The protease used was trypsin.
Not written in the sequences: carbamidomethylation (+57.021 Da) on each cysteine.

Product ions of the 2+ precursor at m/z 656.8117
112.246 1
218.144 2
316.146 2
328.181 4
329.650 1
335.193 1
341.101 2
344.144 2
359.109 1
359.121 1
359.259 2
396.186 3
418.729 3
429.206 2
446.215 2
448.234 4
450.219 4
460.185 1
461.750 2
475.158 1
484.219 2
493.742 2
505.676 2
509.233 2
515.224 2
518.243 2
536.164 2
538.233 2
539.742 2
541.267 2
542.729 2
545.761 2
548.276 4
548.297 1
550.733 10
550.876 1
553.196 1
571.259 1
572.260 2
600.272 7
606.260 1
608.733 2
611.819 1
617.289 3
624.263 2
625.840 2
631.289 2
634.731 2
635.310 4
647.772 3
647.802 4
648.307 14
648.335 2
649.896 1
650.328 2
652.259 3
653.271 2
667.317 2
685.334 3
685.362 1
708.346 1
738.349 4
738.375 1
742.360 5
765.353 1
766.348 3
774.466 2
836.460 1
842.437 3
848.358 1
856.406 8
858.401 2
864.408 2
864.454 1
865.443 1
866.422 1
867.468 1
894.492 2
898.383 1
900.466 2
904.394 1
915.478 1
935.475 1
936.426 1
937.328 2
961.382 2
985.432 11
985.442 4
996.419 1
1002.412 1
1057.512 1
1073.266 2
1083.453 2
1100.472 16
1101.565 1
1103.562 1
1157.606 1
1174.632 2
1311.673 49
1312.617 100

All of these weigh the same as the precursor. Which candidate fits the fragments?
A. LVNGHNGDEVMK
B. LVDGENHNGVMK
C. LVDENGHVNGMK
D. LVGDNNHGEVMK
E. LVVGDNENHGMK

C, sequence LVDENGHVNGMK. Tally of matched b and y ions: 5 for A, 10 for B, 12 for C, 5 for D and 4 for E.

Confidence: 99%
Fragment assignments: 328.181 [b3]; 344.144 [int VDE]; 484.219 [y9-H2O²⁺]; 509.233 [b10-H2O²⁺]; 518.243 [b10²⁺]; 548.276 [y5]; 550.733 [y10²⁺]; 571.259 [b5]; 600.272 [y11²⁺]; 647.802 [parent-H2O²⁺]; 648.307 [parent-NH3²⁺]; 685.334 [y6]; 742.360 [y7]; 765.353 [b7]; 856.406 [y8]; 864.408 [b8]; 985.442 [y9]; 1083.453 [y10-NH3]; 1100.472 [y10]; 1312.617 [parent]